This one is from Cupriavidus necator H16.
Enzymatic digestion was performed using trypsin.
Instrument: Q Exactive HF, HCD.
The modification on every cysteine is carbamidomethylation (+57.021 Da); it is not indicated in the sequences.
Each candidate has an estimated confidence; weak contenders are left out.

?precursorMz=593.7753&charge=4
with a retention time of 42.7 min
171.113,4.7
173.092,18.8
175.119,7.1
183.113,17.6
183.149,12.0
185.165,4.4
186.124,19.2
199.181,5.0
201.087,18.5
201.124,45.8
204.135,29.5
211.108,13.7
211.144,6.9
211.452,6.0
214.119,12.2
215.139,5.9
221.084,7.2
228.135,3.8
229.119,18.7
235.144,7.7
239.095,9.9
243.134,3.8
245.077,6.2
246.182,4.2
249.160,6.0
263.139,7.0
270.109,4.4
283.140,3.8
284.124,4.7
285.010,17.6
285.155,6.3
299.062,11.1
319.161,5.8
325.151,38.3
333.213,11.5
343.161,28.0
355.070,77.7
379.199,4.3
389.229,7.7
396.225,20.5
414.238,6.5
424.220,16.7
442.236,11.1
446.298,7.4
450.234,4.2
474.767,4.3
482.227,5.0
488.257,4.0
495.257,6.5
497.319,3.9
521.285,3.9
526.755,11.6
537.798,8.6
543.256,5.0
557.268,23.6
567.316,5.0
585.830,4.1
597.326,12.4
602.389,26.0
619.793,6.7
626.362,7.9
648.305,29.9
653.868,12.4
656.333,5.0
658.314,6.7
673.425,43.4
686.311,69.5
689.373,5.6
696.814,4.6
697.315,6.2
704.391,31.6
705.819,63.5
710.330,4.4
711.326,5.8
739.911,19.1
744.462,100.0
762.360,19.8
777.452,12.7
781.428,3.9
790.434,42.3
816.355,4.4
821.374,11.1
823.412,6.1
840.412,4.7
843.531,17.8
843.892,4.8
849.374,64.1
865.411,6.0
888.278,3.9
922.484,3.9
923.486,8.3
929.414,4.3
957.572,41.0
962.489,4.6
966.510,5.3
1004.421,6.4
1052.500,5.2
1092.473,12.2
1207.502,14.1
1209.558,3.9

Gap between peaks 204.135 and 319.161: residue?
For a gap of 115.026, the match is aspartate (D), with residue mass 115.027.

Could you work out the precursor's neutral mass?
In daltons, 2371.072, from (m/z − 1.00728) × 4.

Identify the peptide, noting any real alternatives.
  REGVDEYIDGWGDRIEYDGK - 0.99

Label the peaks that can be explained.
186.124 = y2-H2O, 204.135 = y2, 319.161 = y3, 442.236 = b4, 482.227 = y4, 526.755 = y9^2, 557.268 = b5, 619.793 = y10^2, 648.305 = y11^2, 658.314 = a6, 686.311 = b6, 696.814 = y12-H2O^2, 697.315 = y12-H2O^2 M+1, 705.819 = y12^2, 762.360 = y13^2, 816.355 = b14-NH3^2, 821.374 = a7, 843.892 = y14^2, 849.374 = b7, 1052.500 = y9

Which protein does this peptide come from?
Lipopolysaccharide export system protein LptA (lptA, Q0KEN2), residues 106 to 125.